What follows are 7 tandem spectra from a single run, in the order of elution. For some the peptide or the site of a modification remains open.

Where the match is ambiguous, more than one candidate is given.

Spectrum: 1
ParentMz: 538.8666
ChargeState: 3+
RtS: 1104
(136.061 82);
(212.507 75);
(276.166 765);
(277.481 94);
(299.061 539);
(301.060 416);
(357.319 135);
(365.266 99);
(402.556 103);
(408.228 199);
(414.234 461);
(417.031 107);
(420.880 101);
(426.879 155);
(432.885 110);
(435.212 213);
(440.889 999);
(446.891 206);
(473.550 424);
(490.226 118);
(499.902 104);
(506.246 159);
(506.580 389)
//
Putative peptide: none found

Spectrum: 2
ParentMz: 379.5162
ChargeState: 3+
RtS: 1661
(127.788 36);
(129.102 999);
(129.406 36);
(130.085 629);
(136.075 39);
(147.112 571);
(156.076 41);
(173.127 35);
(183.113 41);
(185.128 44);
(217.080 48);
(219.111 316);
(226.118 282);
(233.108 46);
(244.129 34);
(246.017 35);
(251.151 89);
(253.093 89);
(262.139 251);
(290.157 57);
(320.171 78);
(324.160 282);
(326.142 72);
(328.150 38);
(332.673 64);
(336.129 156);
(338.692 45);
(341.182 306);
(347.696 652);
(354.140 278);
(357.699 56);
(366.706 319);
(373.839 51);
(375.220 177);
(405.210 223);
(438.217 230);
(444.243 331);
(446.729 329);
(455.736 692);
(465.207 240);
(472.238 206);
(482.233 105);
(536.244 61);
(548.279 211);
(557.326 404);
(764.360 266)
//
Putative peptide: KTDHLS(+79.97)LDK (prob. 99%)
Chemical formula: C45H78N13O19P | Theoretical neutral mass: 1135.5275 Da | Intensity explained: 68% | Taxon: Homo sapiens | Order not shown by the fragments: K1-H4, L5-S6
Assignments: 147.112 = y1+, 262.139 = y2+, 375.220 = y3+, 328.150 = y5++, 482.233 = b4+, 129.102 = y1-H2O+, 130.085 = y1-NH3+, 244.129 = y2-H2O+, 444.243 = y4-H3PO4+, 557.326 = y5-H3PO4+, 347.696 = y6-H3PO4++, 405.210 = y7-H3PO4++, 455.736 = y8-H3PO4++, 465.207 = b4-NH3+, 233.108 = b4-NH3++, 332.673 = b6-H3PO4++, 446.729 = b8-H3PO4++, 373.839 = prec-NH3+++, 217.080 = int(TD), 251.151 = int(HL), 253.093 = int(DH), 336.129 = int(TDH-H2O), 354.140 = int(TDH)

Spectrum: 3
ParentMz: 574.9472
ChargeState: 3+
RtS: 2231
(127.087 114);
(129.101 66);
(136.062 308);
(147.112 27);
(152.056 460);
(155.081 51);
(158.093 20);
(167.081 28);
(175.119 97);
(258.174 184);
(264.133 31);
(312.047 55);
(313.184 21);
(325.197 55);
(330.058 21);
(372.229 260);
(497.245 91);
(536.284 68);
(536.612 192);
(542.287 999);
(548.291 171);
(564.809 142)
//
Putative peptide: not identified

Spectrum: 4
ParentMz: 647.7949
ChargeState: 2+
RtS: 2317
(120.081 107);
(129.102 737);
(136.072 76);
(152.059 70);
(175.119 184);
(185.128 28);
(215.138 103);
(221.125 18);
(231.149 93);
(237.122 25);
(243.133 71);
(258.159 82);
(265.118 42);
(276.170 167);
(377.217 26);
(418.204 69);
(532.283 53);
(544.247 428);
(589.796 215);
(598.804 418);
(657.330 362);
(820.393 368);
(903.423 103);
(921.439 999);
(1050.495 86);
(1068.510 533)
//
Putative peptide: KFTYLGS(+79.97)QDR (prob. 65%)
Assignments: 175.119 = y1+, 418.204 = y3+, 276.170 = b2+, 377.217 = b3+, 544.247 = y5-H3PO4+, 657.330 = y6-H3PO4+, 820.393 = y7-H3PO4+, 921.439 = y8-H3PO4+, 1068.510 = y9-H3PO4+, 258.159 = b2-H2O+, 598.804 = prec-H3PO4++, 237.122 = int(TY-CO), 265.118 = int(TY), 120.081 = immonium F

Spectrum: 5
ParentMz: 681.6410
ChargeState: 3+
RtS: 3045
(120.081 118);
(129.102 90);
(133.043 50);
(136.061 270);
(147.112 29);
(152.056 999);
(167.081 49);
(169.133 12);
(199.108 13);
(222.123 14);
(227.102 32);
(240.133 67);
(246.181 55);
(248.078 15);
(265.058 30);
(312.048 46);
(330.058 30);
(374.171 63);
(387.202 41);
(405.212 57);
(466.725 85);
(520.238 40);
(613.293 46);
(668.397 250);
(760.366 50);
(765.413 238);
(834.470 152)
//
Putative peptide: unassigned

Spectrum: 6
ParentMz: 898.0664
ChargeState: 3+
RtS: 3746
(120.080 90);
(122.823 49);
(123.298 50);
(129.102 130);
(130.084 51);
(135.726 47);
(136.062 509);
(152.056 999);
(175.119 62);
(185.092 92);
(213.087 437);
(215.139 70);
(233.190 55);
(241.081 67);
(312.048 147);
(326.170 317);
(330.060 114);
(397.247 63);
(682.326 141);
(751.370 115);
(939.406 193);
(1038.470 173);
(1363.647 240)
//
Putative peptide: none found

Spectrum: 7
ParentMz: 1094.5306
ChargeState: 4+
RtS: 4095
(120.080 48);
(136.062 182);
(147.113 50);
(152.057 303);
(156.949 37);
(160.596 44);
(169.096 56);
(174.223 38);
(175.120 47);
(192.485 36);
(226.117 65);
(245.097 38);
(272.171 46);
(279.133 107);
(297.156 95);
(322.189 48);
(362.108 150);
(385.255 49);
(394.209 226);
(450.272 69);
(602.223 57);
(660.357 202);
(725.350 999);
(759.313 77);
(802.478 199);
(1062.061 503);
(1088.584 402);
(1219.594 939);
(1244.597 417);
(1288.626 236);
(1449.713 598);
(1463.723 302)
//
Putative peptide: unidentified

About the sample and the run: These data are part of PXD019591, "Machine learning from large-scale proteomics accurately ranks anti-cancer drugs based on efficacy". The biological source of the sample is Homo sapiens. The sample: material: cancer cell line. Digestion: trypsin. The spectra were recorded on Q Exactive Plus.